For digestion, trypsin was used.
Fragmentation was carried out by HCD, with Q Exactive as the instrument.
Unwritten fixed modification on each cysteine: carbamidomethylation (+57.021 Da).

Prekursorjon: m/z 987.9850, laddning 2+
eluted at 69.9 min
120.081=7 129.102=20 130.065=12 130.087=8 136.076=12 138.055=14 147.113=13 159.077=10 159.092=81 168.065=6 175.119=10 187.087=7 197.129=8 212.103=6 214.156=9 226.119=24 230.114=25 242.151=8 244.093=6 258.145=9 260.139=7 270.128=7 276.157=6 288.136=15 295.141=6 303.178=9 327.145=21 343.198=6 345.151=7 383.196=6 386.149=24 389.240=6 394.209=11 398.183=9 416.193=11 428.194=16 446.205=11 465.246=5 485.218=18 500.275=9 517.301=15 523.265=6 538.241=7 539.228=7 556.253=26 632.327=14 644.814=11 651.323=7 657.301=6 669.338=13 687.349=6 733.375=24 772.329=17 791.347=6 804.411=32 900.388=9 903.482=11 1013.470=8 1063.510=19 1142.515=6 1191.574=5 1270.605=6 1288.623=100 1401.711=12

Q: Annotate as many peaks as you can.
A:
129.102: y1-H2O
130.087: y1-NH3
147.113: y1
159.077: b2
159.092: imm(W)
212.103: internal TQ-H2O
214.156: internal QL-CO
226.119: internal PQ
230.114: internal TQ
242.151: internal QL
244.093: internal DQ
258.145: y2-H2O
260.139: internal TW-CO
276.157: y2
288.136: internal TW
327.145: b3-H2O
343.198: internal TQL
386.149: internal PQC
389.240: y3
398.183: internal WTQ-H2O
416.193: internal WTQ
428.194: b4-H2O
446.205: b4
485.218: internal PQCV
500.275: y4-NH3
517.301: y4
556.253: b5-H2O
632.327: y5
644.814: y11++
657.301: internal PQCVAT
669.338: b6-H2O
687.349: b6
733.375: y6
804.411: y7
903.482: y8
1063.510: y9
1191.574: y10
1270.605: y11-H2O
1288.623: y11
1401.711: y12

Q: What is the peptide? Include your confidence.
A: GTWTQLPQCVATDQLEK, secure